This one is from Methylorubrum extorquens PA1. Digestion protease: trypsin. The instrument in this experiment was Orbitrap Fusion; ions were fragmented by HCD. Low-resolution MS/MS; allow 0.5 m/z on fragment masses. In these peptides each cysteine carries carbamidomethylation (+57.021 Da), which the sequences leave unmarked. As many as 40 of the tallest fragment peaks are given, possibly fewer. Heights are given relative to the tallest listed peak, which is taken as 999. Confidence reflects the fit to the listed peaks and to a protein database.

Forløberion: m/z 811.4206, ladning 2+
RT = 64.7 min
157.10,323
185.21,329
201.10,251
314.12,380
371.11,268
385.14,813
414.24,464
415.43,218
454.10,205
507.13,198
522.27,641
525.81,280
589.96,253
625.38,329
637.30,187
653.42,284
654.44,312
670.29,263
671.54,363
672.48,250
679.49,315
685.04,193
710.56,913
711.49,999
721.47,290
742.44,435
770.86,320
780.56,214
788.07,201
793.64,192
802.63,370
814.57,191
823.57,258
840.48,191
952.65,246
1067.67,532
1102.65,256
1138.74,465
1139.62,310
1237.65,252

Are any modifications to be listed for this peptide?
Modifications to report: none.

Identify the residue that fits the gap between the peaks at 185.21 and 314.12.
The gap amounts to 128.91; the matching residue is glutamate (E) at residue mass 129.04.

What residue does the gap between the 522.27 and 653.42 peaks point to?
Taking the difference yields 131.15, in agreement with methionine (M), residue mass 131.04.

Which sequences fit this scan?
{"AIEAVADELGMPHIR": "99%"}

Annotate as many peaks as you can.
y4 522.27
y5 653.42
y6 710.56
y7 823.57
y8 952.65
y9 1067.67
y10 1138.74
y11 1237.65
b2 185.21
b3 314.12
b4 385.14
b7 670.29
a2 157.10
prec-18^2 802.63
y10 13C 1139.62

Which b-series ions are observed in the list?
b2, b3, b4 and b7.